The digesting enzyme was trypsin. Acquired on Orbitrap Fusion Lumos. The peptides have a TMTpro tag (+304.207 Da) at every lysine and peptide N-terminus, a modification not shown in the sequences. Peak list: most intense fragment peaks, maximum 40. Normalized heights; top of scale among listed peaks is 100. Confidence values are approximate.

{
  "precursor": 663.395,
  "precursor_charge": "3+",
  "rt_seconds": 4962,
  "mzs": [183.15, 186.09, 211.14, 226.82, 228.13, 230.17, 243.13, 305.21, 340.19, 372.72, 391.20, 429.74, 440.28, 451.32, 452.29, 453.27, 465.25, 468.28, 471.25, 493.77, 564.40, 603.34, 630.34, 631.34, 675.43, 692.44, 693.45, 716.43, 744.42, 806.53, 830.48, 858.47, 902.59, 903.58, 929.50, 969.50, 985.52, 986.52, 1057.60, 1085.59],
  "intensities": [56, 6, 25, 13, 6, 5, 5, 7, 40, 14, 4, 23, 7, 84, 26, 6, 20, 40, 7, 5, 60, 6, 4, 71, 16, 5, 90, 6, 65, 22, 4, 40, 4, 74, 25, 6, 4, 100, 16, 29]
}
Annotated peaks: 451.32 = y1, 564.40 = y2, 693.45 = y3, 806.53 = y4, 903.58 = y5, 452.29 = y5^2, 468.28 = b1, 631.34 = b2, 744.42 = b3, 858.47 = b4, 929.50 = b5, 986.52 = b6, 1085.59 = b7, 675.43 = y3-H2O, 969.50 = b6-NH3, 440.28 = a1, 603.34 = a2, 716.43 = a3, 830.48 = a4, 1057.60 = a7, 183.15 = int(PI-CO), 186.09 = int(NA), 211.14 = int(PI), 228.13 = int(LN), 243.13 = int(IE), 340.19 = int(PIE), 391.20 = int(YLN), 453.27 = int(PIEI), 305.21 = intact tag
Sequences that fit:
1. YYLNAGVPIEIK (confidence 0.99)
Molecular formula: C82[13C]14H152N16[15N]4O24
Monoisotopic mass: 1987.1639 Da
Matched intensity: 90%
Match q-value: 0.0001
Measured neutral mass: 1987.163 Da
Order taken from the database: none